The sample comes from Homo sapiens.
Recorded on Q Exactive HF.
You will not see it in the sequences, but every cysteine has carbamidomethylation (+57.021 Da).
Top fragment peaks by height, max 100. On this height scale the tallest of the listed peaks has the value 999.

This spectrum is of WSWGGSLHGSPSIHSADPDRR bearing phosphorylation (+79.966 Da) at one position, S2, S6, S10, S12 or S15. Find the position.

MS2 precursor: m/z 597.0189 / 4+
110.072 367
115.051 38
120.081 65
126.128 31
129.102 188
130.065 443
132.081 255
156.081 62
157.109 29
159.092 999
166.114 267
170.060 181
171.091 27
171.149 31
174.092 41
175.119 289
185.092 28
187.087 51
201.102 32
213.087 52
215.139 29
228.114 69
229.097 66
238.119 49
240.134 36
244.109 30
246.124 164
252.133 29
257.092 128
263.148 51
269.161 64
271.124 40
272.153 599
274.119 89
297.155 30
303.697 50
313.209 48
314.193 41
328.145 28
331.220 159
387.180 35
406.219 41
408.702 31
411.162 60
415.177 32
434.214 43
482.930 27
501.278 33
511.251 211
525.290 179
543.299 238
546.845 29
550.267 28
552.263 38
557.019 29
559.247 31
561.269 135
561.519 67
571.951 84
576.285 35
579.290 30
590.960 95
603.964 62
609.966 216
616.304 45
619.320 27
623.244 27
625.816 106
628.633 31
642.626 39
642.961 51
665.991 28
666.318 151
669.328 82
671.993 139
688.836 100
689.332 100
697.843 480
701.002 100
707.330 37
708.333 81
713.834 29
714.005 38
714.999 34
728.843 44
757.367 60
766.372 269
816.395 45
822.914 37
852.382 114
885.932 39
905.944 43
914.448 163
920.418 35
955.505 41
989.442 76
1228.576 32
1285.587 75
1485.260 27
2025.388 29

A fit to b2 at 274.119 and y18^3 at 642.626 is obtained with S6 and not with S2. The site that agrees with y14^3 at 511.251, y13^2 at 697.843 and y14^2 at 766.372 is S6 and not S10. ion(s): y14^3 at 511.251, y13^2 at 697.843 and y14^2 at 766.372 | fits: S6 | does not fit: S12. The site of modification is S6; the peptide is WSWGGS(+79.97)LHGSPSIHSADPDRR.

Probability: 0.98
Annotation: 110.072 H immonium, 115.051 GG internal, 157.109 y1-H2O, 159.092 W immonium, 166.114 y2^2, 175.119 y1, 185.092 SP internal, 213.087 DP internal, 244.109 WG internal, 246.124 a2, 263.148 y4-H2O^2, 272.153 y4^2, 274.119 b2, 313.209 y2-H2O, 314.193 y2-NH3, 331.220 y2, 408.702 y7^2, 411.162 HSAD internal, 511.251 y14^3, 525.290 y4-H2O, 543.299 y4, 625.816 y11^2, 642.626 y18^3, 642.961 y18^3 13C, 669.328 y12^2, 688.836 y13-H2O^2, 689.332 y13-NH3^2, 697.843 y13^2, 757.367 y14-H2O^2, 766.372 y14^2, 816.395 y7, 822.914 y15^2, 885.932 y17-H3PO4^2, 914.448 y18-H3PO4^2